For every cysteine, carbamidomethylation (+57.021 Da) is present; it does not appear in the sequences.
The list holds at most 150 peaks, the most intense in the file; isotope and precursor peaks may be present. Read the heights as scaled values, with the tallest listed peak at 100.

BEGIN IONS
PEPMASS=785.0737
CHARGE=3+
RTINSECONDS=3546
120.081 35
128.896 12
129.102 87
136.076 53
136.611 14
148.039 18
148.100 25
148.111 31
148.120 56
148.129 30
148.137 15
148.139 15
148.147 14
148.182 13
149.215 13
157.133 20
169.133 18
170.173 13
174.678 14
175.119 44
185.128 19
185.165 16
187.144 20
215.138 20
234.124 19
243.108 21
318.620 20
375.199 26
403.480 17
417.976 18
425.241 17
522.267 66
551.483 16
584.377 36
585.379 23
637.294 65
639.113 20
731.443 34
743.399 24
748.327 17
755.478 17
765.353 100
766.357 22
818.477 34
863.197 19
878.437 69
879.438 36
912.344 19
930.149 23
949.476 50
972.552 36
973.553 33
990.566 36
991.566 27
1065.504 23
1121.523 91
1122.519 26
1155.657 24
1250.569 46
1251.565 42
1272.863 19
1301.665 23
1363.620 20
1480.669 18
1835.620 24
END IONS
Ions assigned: b(2)-H2O++ (120.081) | internal AI-CO (157.133) | y(1) (175.119) | internal AI (185.128) | internal TL-CO (187.144) | internal TL (215.138) | y(3) (375.199) | y(4) (522.267) | b(5) (584.377) | b(5) isotope (585.379) | y(5) (637.294) | b(6) (731.443) | y(6)-NH3 (748.327) | y(6) (765.353) | y(6) isotope (766.357) | b(7) (818.477) | y(7) (878.437) | y(7) isotope (879.438) | y(8) (949.476) | b(9)-H2O (972.552) | b(9)-H2O isotope (973.553) | b(9) (990.566) | b(9) isotope (991.566) | y(10) (1121.523) | y(10) isotope (1122.519) | y(11) (1250.569) | y(11) isotope (1251.565)
Suggested sequence: KQTLLFSATLEGDAIQDFAER
ID confidence: 99%
PTMs: none
Error: +1.3 ppm
Explained intensity: 56%
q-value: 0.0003
Protein: ATP-dependent RNA helicase SrmB (srmB, P21507)
Position in protein: 182-202
Organism: Escherichia coli
Neutral mass: 2352.199 Da
Order not fixed by the main ion series: K1-L5, A8-T9, G12-D13, A19-E20

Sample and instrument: Taxon: Escherichia coli. Experimental condition: material: Fanconi anaemia monoubiquitin ligase complex; extract: SCX fractionation; fraction: SCX 25 to 28. Enzyme: trypsin. Mass spectrometer: Q Exactive.